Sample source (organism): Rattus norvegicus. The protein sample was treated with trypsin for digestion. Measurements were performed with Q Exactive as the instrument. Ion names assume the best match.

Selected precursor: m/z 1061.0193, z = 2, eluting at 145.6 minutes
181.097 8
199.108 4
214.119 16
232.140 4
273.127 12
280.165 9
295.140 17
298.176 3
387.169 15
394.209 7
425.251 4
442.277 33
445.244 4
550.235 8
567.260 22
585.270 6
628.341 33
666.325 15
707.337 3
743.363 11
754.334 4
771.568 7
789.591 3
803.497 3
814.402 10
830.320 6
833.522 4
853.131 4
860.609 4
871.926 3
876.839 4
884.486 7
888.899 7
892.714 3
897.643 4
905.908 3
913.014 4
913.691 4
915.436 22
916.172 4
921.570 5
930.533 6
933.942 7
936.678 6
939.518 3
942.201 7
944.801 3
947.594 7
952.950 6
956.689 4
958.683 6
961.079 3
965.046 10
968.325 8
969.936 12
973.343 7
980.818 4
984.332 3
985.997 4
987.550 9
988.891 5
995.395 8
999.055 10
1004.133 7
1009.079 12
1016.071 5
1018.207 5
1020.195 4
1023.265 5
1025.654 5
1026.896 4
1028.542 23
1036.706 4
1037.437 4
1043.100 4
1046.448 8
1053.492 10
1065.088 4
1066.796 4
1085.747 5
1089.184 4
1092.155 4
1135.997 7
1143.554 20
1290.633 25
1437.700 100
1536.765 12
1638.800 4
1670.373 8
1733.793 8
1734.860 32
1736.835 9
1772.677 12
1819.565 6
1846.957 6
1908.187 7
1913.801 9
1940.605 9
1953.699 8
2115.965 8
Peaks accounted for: [(1437.700, "y13"), (442.277, "y4"), (628.341, "y6"), (1734.860, "y16"), (1290.633, "y12"), (1028.542, "y10"), (567.260, "b5-H2O"), (1143.554, "y11"), (214.119, "VN internal"), (387.169, "b3"), (666.325, "b6-H2O"), (273.127, "b2"), (1536.765, "y14"), (743.363, "y7"), (814.402, "y8"), (280.165, "PTV-H2O internal"), (181.097, "PT-H2O internal"), (394.209, "VFF internal"), (585.270, "b5"), (445.244, "PTVF internal"), (425.251, "y4-NH3"), (232.140, "y2"), (199.108, "PT internal"), (298.176, "PTV internal"), (707.337, "PTVFFD internal")]
Rank 1: (+42.01)-MVNPTVFFDITADGEPLGR (0.99)
Molecular formula: C95H145N23O30S
Precursor mass error: -0.4 ppm
Share of listed intensity explained: 48%
Backbone bonds with an ion: 12 of 18
Measured neutral mass: 2120.024 Da
Residues whose order the peaks leave open: M1-V2, P4-T5, I10-T11, G14-E15, P16-L17, G18-R19